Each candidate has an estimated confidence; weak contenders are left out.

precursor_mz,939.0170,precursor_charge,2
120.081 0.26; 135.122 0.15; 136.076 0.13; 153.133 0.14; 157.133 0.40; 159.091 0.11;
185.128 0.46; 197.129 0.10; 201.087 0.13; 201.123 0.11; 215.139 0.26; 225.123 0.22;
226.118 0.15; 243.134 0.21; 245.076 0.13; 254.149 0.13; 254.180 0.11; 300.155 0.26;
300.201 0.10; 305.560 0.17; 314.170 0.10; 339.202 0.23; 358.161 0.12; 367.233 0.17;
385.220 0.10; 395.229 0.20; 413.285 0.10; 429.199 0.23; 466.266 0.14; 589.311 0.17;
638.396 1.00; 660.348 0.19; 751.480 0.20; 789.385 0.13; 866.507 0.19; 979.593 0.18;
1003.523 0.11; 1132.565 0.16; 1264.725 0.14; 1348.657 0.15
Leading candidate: ELGLAEGDIIDIPQLFK[+6.0201] [very strong]
Theoretical neutral mass: 1876.0289 Da
Mass error: -5.0 ppm
Explained intensity: 67%
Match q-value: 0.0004
Stretches of unproven order: E1-L2, L4-E6, G7-I9, P13-Q14
Peak annotations:
153.133  y1
300.201  y2
413.285  y3
638.396  y5
751.480  y6
866.507  y7
979.593  y8
1264.725  y11
243.134  b2
300.155  b3
135.122  y1-18
225.123  b2-18
395.229  b4-18
466.266  b5-18
215.139  a2
157.133  internal-LA-28
185.128  internal-LA
201.087  internal-AE
226.118  internal-PQ
314.170  internal-LAE
339.202  internal-IPQ
120.081  imm(F)

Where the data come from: organism=Mus musculus. Experimental condition: treatment: pulsed SILAC heavy lysine diet. Digestion: trypsin. For these spectra the fragmentation method was HCD.